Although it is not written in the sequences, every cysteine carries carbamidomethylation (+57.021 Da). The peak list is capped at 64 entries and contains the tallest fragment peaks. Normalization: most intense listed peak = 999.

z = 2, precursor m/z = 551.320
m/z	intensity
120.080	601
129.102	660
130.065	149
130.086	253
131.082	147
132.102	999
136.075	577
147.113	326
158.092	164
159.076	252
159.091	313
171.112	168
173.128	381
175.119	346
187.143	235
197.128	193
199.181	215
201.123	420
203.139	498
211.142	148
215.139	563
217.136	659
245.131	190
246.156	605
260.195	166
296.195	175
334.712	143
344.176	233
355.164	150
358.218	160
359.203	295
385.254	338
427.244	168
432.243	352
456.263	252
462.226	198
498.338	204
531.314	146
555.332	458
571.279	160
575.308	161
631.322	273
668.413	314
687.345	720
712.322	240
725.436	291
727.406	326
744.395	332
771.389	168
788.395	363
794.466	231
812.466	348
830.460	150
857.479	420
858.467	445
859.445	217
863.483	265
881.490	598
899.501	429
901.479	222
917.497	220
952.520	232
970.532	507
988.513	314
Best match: KPMVVLGSSAL, 99%
Theoretical neutral mass: 1100.6264 Da
Intensity explained: 28%
Cleavages seen: 7 of 10
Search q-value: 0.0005
Protein match: NADH-ubiquinone oxidoreductase 75 kDa subunit, mitochondrial (Ndufs1, G3HDL7)
Location: 471-481
Species: Cricetulus griseus
Neutral mass: 1100.625 Da
Specificity: one end was not made by the enzyme
Marked peaks: {"132.102": "y1", "203.139": "y2", "334.712": "b6 2+", "456.263": "b4", "555.332": "b5", "668.413": "b6", "725.436": "b7", "794.466": "b8-H2O", "812.466": "b8", "858.467": "y9-H2O", "881.490": "b9-H2O", "899.501": "b9", "952.520": "b10-H2O", "970.532": "b10"}

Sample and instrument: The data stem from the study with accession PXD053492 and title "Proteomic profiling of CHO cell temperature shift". Sample organism: Cricetulus griseus. Conditions of this sample: strain: CHO-K1 (monoclonal antibody producing); material: cells; medium: SFM-II; treatment: temperature shift to 31 °C. The enzyme used for digestion was trypsin. Acquired on Orbitrap Eclipse with HCD.